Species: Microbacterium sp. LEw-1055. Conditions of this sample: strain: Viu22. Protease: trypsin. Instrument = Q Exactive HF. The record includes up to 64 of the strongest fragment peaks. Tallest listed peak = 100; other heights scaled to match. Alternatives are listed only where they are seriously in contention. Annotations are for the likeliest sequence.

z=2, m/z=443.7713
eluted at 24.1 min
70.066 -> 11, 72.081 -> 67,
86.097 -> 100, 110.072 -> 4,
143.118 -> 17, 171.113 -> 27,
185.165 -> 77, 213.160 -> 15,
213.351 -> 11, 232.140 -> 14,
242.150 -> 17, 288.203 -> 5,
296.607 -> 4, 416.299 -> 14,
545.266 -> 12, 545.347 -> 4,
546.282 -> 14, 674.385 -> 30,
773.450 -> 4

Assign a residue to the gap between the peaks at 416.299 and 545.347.
The residue mass of glutamate (E) is 129.043, which matches the gap of 129.048.

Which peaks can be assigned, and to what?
{"72.08": "Imm-V", "86.10": "Imm-L/I", "185.17": "a2", "213.16": "b2", "416.30": "y3", "545.35": "y4", "674.39": "y5", "773.45": "y6"}

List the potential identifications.
LVEELRK
Match probability: 98%

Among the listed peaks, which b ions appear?
b2.

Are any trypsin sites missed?
1: after R6.

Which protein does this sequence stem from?
Large ribosomal subunit protein uL29 (rpmC, A0A147EWG0, Microbacterium testaceum), residues 21 to 27 (shared; other genes: 1).